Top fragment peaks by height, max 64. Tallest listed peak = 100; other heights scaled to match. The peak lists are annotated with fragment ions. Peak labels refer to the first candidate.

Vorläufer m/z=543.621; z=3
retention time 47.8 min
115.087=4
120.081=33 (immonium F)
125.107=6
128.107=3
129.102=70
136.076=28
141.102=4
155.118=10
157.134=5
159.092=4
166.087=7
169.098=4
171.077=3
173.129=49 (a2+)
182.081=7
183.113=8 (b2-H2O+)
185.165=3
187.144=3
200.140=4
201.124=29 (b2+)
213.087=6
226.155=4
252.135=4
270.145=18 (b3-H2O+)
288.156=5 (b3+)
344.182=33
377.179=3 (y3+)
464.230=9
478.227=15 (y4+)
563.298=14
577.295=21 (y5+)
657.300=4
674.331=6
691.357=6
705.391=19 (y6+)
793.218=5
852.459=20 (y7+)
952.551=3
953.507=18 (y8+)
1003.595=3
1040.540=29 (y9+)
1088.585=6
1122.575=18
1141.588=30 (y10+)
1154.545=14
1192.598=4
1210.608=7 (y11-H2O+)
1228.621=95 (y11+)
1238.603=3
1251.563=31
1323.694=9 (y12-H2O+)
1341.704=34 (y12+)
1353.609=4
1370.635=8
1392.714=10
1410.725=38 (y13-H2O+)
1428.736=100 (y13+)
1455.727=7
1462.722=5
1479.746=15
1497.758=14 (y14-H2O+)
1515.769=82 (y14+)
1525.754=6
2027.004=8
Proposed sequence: LSSLSTSTFKVTRDS
ID confidence: confident
Theoretical neutral mass: 1627.8417 Da
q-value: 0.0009
Protein match: Cation-independent mannose-6-phosphate receptor (IGF2R, P11717)
Species: Homo sapiens
Neutral mass: 1627.841 Da

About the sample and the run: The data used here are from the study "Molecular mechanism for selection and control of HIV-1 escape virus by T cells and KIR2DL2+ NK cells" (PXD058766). The study's record names Homo sapiens and Human immunodeficiency virus 1. Sample conditions: strain: CD4.221-C*12:02; material: B lymphoblastoid cells; treatment: HIV-1 NL4-3 PolV472A infection; genotype: virus Pol V472A mutant; time: 3 days post infection; extract: HLA class I peptides (W6/32 immunoprecipitation); fraction: even fraction pool. Digestion enzyme: none used. Instrument of acquisition: Q Exactive HF.